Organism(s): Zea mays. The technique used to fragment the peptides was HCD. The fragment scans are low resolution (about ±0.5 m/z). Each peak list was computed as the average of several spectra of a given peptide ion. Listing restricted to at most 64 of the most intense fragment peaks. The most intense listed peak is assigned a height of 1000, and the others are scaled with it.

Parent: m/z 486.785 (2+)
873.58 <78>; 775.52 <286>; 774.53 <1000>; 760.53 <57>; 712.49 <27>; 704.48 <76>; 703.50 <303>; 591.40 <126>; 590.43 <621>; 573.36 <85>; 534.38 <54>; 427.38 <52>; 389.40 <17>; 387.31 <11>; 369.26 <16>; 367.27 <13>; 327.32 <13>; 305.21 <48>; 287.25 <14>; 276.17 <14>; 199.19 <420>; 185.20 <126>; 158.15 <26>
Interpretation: VVALGPNFR
How sure: almost certain, 99%
Other candidates: none found
Modifications: none | Elemental formula: C45H73N13O11 | Calculated mass: 971.5553 Da | Backbone bonds with an ion: 4 of 8 | Residues the ladder does not order: G5-R9
Labelled peaks:
158.15,y1-NH3
199.19,b2
305.21,y2-NH3
573.36,y5-NH3
590.43,y5
591.40,y5 13C
703.50,y6
704.48,y6 13C
774.53,y7
775.52,y7 13C
873.58,y8